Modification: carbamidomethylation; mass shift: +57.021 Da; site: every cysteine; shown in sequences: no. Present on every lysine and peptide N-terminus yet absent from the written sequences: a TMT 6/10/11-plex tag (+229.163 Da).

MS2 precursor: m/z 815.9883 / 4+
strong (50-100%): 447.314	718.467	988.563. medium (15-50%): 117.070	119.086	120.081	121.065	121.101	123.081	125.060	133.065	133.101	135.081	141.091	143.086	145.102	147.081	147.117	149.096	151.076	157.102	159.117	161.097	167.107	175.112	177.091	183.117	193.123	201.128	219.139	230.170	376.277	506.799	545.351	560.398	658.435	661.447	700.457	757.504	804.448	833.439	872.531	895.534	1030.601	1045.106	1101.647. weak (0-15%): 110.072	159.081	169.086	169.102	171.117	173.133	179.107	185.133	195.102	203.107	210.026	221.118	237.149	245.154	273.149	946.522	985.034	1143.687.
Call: TLTIVDTGIGMTKADLINNLGTIAK, probability 0.50; TLTLVDTGIGMTKADLINNLGTIAK, probability 0.50
The I/L forms fit the peaks equally well.
Precursor neutral mass: 3259.924 Da
Peak assignments for the first candidate: 230.170 cleaved tag; 376.277 y1; 447.314 y2; 545.351 b3; 560.398 y3; 658.435 b4; 661.447 y4; 700.457 y5-H2O; 718.467 y5; 757.504 b5; 872.531 b6; 895.534 b13++; 988.563 b15++; 1030.601 b8; 1045.106 b16++; 1101.647 b17++; 1143.687 b9

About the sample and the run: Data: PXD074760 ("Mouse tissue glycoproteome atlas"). Material from Mus musculus was analysed. Experimental condition: strain: C57BL/6N; material: small intestine; extract: glycopeptide enriched (ZIC-HILIC); sex: 5 male and 5 female mice plus pooled reference in one TMT set. The digesting enzyme was trypsin. Setup: Orbitrap Exploris 240, HCD.